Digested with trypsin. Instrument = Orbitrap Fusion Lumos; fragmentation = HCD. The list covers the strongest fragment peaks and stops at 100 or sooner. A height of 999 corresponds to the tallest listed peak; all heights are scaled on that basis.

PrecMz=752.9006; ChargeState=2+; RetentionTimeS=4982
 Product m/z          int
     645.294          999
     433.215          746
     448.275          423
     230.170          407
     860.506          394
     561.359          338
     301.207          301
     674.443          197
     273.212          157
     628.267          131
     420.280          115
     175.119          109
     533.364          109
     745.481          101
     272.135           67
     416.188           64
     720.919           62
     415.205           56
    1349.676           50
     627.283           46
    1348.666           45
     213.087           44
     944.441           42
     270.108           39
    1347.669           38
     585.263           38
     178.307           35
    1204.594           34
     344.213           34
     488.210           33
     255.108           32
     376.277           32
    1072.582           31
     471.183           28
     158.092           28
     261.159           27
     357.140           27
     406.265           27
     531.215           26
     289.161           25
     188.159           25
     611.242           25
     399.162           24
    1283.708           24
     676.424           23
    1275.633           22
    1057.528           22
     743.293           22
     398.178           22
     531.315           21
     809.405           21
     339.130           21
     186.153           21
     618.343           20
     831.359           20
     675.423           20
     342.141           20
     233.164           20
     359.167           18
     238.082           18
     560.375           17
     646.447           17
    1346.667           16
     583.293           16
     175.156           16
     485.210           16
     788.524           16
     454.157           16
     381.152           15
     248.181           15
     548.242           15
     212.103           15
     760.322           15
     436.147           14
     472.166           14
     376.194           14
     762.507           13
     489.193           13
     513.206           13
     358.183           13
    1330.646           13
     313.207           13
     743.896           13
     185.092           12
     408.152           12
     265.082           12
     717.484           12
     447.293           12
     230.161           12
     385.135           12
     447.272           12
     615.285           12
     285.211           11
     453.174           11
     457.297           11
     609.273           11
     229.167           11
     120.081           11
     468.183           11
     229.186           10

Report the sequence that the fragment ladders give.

The neutral mass of the precursor (m/z 752.9006, 2+) is 1503.787 Da.

Reading from the C-terminal end, the y series starts at water plus a proton (19.018):
y1 175.119: +156.101 = R
y2 289.161: +114.042 = N
y3 376.194: +87.033 = S
y4 433.215: +57.021 = G
y5 548.242: +115.027 = D
y6 645.294: +97.052 = P
y7 760.322: +115.028 = D
y8 831.359: +71.037 = A
y9 944.441: +113.082 = L/I
y10 1057.528: +113.087 = L/I
y11 1204.594: +147.066 = F
MH+ - last y ion: 300.20 = A with the terminal +229.16

The b series goes from the N-terminus, and its starting value is a proton (1.007):
b1 301.207: +300.200 = A with the terminal +229.16
b2 448.275: +147.068 = F
b3 561.359: +113.084 = L/I
b4 674.443: +113.084 = L/I
b5 745.481: +71.038 = A
b6 860.506: +115.025 = D
b8 1072.582: +212.076 = a gap that fits D + P (order open)

The matched peptide is [+229.1629]-AFILADPDGSNR, calculated mass 1503.788 Da. These steps cannot tell L from I.

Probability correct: 99%
Annotation: [(120.081, "Imm-F"), (158.092, "y1-NH3"), (175.119, "y1"), (185.092, "int. DP-CO"), (213.087, "int. DP"), (230.170, "tag ion"), (233.164, "int. FI-CO"), (261.159, "int. FI"), (270.108, "int. PDG"), (272.135, "y2-NH3"), (273.212, "a1"), (289.161, "y2"), (301.207, "b1"), (357.140, "int. PDGS"), (358.183, "y3-H2O"), (359.167, "y3-NH3"), (376.194, "y3"), (385.135, "int. DPDG"), (415.205, "y4-H2O"), (420.280, "a2"), (433.215, "y4"), (448.275, "b2"), (471.183, "int. PDGSN"), (531.215, "y5-NH3"), (533.364, "a3"), (548.242, "y5"), (561.359, "b3"), (627.283, "y6-H2O"), (628.267, "y6-NH3"), (645.294, "y6"), (646.447, "a4"), (674.443, "b4"), (717.484, "a5"), (743.293, "y7-NH3"), (743.896, "precursor-H2O^2"), (745.481, "b5"), (760.322, "y7"), (831.359, "y8"), (860.506, "b6"), (944.441, "y9"), (1057.528, "y10"), (1072.582, "b8"), (1204.594, "y11")]